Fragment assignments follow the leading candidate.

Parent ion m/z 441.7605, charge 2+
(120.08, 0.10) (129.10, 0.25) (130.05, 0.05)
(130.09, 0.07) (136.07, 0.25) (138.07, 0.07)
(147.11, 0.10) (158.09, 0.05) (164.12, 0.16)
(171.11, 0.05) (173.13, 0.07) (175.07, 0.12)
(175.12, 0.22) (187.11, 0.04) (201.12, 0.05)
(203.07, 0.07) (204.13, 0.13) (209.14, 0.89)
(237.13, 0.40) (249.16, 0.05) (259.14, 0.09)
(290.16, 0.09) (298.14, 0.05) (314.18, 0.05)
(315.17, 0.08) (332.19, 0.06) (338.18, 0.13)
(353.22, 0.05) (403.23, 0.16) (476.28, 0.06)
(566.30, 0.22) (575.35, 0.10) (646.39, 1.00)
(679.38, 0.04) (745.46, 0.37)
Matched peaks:
m/z 175.12: y1 +R
m/z 476.28: y4 +TVT
m/z 575.35: y5 +V
m/z 646.39: y6 +A
m/z 745.46: y7 +V
m/z 237.13: b2 +HV
m/z 158.09: y1-NH3
m/z 259.14: y2-NH3
m/z 290.16: b3-H2O
m/z 209.14: a2
m/z 171.11: int. VA
m/z 173.13: int. VT-CO
m/z 201.12: int. VT
ID: HVAVTVTR
Estimated confidence: 99%
Other possibilities: none
Formula: C38H67N13O11 | Calculated mass: 881.5083 Da | Matched intensity: 60% | Observed mass: 881.506 Da | Stretches of unproven order: T5-T7

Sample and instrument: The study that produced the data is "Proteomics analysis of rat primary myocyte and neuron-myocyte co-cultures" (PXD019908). Source species: Rattus norvegicus. The enzyme used for digestion was trypsin. Instrument = Q Exactive.